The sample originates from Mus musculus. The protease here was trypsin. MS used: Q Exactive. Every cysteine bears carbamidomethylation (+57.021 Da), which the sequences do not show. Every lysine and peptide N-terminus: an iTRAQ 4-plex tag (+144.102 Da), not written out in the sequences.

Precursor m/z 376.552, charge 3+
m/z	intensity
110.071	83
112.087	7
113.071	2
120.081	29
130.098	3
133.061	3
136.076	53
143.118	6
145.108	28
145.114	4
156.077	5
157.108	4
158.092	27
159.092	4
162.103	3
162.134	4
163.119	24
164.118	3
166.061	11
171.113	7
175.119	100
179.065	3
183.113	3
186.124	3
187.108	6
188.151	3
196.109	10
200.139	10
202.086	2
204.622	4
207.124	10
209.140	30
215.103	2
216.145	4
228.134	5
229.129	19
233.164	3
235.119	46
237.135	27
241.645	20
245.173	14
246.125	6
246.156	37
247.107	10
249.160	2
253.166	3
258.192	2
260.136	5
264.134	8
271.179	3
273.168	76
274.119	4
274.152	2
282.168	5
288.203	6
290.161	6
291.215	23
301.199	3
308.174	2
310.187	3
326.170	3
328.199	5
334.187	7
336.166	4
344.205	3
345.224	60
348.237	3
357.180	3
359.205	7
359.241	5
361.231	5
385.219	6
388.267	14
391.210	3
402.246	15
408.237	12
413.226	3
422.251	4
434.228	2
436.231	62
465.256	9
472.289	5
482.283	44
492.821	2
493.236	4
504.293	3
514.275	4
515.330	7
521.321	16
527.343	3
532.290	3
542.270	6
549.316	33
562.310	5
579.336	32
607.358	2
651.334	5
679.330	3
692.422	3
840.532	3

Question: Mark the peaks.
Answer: 175.12 (y1 +R); 246.16 (y2 +A); 345.22 (y3 +V); 482.28 (y4 +H); 241.65 (y4(2+)); 579.34 (y5 +P); 692.42 (y6 +L); 273.17 (b1 +Q); 436.23 (b2 +Y); 549.32 (b3 +L); 157.11 (y1-18); 158.09 (y1-17); 229.13 (y2-17); 328.20 (y3-17); 465.26 (y4-17); 562.31 (y5-17); 532.29 (b3-17); 245.17 (a1); 408.24 (a2); 521.32 (a3); 143.12 (internal-VA-28); 171.11 (internal-VA); 207.12 (internal-PH-28); 209.14 (internal-HV-28); 235.12 (internal-PH); 237.14 (internal-HV); 308.17 (internal-HVA); 334.19 (internal-PHV); 110.07 (Imm-H); 112.09 (Imm-R-17); 136.08 (Imm-Y); 145.11 (intact tag)

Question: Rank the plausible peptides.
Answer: QYLPHVAR 99%

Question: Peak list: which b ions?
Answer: b1, b2 and b3.

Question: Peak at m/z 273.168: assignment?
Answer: The identity of the m/z 273.168 peak is b1: the first residue (Q), charge 1+.

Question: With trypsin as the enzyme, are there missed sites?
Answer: There are none.

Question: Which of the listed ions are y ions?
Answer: y1, y2, y3, y4, y5 and y6.